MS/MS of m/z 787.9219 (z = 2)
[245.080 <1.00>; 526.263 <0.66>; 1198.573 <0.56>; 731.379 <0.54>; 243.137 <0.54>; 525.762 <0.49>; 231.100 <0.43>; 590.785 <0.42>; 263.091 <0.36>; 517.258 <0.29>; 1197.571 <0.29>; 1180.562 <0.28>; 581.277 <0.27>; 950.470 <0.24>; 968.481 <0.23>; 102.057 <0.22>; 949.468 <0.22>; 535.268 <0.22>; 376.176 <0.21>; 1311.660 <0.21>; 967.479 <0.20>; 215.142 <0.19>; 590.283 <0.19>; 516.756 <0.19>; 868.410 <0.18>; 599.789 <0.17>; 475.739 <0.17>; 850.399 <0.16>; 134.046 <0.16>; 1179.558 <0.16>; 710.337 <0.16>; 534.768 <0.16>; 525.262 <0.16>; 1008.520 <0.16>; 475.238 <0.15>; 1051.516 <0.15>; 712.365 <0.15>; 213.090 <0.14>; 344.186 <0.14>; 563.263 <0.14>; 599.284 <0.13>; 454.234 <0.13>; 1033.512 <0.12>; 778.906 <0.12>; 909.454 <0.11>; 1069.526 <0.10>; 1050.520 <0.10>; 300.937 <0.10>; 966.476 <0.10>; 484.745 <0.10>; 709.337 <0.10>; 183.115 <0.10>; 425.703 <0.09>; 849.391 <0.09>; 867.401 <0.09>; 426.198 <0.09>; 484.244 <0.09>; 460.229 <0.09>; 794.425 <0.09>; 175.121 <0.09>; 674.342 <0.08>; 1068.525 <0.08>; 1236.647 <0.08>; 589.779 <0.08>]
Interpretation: LPQDIVDKYQAER (prob. 90%)
Formula: C69H111N19O23
Monoisotopic mass: 1573.8100 Da
Precursor mass error: +12.2 ppm
Protein: Acyl-ACP thioesterase (KII88_08785, A0AB35G1A9)
Taxon: Leuconostoc gelidum
Annotated peaks:
102.057	Imm-E
175.121	y1
454.234	b4
674.342	y11-NH3++
731.379	y12++
794.425	y6
909.454	y7
1008.520	y8
1236.647	y10
Apparently also in the isolation window: EGGHTVGAGTVTEIED, charge 2, m/z 786.37; its peaks: y1 134.046, y2 263.091, y3 376.176, b6 581.277, b8 709.337, b10 867.401, b11 966.476

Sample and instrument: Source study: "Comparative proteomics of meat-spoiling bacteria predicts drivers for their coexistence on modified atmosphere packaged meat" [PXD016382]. Sample details: material: bacterial cells; medium: meat simulation medium; time: exponential growth phase. The proteins underwent trypsin digestion. Instrument = Q Exactive HF-X; fragmentation = HCD.